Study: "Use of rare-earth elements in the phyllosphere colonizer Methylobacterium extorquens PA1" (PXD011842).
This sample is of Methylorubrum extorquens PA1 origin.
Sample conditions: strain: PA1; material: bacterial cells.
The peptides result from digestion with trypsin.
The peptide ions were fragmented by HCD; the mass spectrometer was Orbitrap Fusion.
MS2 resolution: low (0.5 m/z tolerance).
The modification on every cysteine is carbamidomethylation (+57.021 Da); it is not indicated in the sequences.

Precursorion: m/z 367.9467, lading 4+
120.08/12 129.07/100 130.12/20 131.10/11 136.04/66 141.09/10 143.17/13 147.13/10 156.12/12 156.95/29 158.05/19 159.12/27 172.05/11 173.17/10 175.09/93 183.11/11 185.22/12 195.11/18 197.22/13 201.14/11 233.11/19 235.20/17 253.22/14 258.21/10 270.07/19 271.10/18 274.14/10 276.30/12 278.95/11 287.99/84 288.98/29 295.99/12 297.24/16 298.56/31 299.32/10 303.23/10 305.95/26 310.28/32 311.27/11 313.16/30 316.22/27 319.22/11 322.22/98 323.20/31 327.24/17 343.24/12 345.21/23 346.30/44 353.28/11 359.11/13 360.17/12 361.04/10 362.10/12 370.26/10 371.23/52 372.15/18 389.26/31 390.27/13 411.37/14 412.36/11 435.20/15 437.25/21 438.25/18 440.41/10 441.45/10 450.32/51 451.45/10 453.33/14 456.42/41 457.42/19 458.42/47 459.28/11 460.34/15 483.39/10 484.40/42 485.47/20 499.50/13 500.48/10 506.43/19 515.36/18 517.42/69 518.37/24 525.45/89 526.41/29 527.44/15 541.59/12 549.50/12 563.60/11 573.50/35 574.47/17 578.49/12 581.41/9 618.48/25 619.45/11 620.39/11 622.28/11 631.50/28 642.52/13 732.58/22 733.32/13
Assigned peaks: {"imm(F)": 120.08, "a2": 129.07, "y1": 175.09, "b3": 313.16, "y2": 322.22, "y3": 437.25, "b5": 525.45, "b5 iso1": 526.41}
Peptide: GVRPDIVTGHDFR
Assignment confidence: near certain, 99%
Matched intensity: 21%; Cleavages seen: 5 of 12; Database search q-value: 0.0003; Neutral mass: 1467.758 Da; Order taken from the database: G1-R3, P4-D5, I6-H10